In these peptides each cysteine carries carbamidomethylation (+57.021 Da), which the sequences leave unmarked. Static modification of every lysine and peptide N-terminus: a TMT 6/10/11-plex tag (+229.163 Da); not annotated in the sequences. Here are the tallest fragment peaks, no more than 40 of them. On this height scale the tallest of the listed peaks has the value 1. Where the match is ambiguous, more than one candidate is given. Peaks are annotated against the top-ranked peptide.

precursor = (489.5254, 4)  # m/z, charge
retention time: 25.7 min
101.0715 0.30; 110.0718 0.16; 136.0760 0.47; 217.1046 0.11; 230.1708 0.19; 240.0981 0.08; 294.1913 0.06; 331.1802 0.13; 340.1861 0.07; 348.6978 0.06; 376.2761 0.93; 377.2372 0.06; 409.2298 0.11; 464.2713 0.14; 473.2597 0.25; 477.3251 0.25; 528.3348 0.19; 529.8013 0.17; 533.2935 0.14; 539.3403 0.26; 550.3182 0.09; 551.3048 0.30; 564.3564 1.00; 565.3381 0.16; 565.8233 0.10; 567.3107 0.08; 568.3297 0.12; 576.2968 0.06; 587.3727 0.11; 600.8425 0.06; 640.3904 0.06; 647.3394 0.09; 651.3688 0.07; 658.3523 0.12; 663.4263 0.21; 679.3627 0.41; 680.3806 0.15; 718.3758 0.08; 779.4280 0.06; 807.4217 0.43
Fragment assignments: 101.0715 (imm(Q)), 110.0718 (imm(H)), 136.0760 (imm(Y)), 230.1708 (cleaved tag), 376.2761 (y1), 409.2298 (b5²⁺), 473.2597 (b6²⁺), 529.8013 (b7²⁺), 539.3403 (y2), 567.3107 (b3), 600.8425 (b9²⁺), 640.3904 (y3), 658.3523 (b10²⁺)
Rank 1: AQ(+0.98)HLHQLAADTYK - 95%
Calculated monoisotopic mass: 1954.0678 Da
Precursor error: +2.4 ppm
Intensity explained: 40%
Bonds covered: 8 of 12
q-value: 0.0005
Source protein: Somatotropin (Gh1, P01244)
Neutral mass: 1954.072 Da

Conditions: The sample was obtained from Rattus norvegicus. Sample conditions: material: adenohypophysis; multiplexed conditions: negative control and GnRH (gonadorelin) treated. Digestion of the proteins employed trypsin. Data were collected with HCD fragmentation on Q Exactive HF.